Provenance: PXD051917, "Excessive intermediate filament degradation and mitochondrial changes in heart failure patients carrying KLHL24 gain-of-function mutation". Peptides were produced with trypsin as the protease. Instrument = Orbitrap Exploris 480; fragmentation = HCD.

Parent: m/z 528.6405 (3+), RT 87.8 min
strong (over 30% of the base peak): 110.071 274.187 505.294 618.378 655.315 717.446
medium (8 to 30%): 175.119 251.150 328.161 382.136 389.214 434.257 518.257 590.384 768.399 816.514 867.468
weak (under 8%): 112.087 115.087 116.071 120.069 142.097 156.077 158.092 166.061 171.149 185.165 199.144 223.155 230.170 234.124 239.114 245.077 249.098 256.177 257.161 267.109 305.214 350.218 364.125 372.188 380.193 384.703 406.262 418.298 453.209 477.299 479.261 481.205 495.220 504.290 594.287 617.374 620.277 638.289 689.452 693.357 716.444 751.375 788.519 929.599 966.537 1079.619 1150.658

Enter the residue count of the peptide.
Residue count: 11.

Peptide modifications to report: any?
Yes, report a TMTpro tag on the N-terminus.

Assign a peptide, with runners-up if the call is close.
(+304.21)-EALVVLHEDVR
How sure: 0.99

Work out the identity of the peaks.
110.071 [imm H] | 112.087 [imm R-NH3] | 158.092 [y1-NH3] | 171.149 [internal VV-CO] | 175.119 [y1] | 199.144 [internal VV] | 223.155 [internal LH-CO] | 239.114 [internal HE-CO] | 245.077 [internal ED] | 249.098 [internal HE-H2O] | 251.150 [internal LH] | 256.177 [y2-H2O] | 257.161 [y2-NH3] | 267.109 [internal HE] | 274.187 [y2] | 305.214 [tag ion] | 328.161 [y5^2] | 350.218 [internal VLH] | 364.125 [internal HED-H2O] | 372.188 [y3-NH3] | 380.193 [internal LHE] | 382.136 [internal HED] | 384.703 [y6^2] | 389.214 [y3] | 406.262 [a1] | 434.257 [b1] | 477.299 [a2] | 479.261 [internal VLHE] | 481.205 [internal HEDV] | 495.220 [internal LHED] | 505.294 [b2] | 518.257 [y4] | 590.384 [a3] | 618.378 [b3] | 638.289 [y5-NH3] | 655.315 [y5] | 689.452 [a4] | 717.446 [b4] | 751.375 [y6-NH3] | 768.399 [y6] | 788.519 [a5] | 816.514 [b5] | 867.468 [y7] | 929.599 [b6] | 966.537 [y8] | 1079.619 [y9] | 1150.658 [y10]

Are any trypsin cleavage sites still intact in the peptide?
Zero.

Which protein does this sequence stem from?
Medium-chain acyl-CoA ligase ACSF2, mitochondrial (ACSF2, Q96CM8), residues 89 to 99.

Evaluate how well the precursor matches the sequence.
From the calculated m/z, 528.6407, an error of -0.4 ppm follows.